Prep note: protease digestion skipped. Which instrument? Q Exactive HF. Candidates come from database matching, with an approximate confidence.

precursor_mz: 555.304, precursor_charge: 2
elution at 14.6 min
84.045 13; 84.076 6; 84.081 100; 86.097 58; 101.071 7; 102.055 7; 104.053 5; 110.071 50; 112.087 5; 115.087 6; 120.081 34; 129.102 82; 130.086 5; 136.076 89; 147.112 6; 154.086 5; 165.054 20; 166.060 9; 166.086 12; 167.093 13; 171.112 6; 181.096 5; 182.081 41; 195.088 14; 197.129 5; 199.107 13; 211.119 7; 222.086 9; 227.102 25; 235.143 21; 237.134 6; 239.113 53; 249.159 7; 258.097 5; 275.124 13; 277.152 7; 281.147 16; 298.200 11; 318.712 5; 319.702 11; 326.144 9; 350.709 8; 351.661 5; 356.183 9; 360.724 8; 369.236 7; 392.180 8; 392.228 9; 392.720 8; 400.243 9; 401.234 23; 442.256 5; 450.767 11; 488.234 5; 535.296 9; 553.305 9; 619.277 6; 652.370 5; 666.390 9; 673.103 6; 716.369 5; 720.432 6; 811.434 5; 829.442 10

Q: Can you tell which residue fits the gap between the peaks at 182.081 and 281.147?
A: The residue matching the gap of 99.066 is valine (V), residue mass 99.068.

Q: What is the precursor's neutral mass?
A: 1108.593 Da, found by subtracting 1.00728 from the m/z and multiplying the difference by 2.

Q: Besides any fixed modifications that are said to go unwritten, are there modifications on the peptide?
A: Negative.

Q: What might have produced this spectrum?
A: THSKVLYVY
Probability: 99%
Runners-up: none

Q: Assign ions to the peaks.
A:
84.081: imm(K-17)
86.097: imm(L/I)
110.071: imm(H)
136.076: imm(Y)
182.081: y1
211.119: a2
239.113: b2
277.152: b5^2
281.147: y2
326.144: b3
535.296: b5-18
553.305: b5
666.390: b6
811.434: b7-18
829.442: b7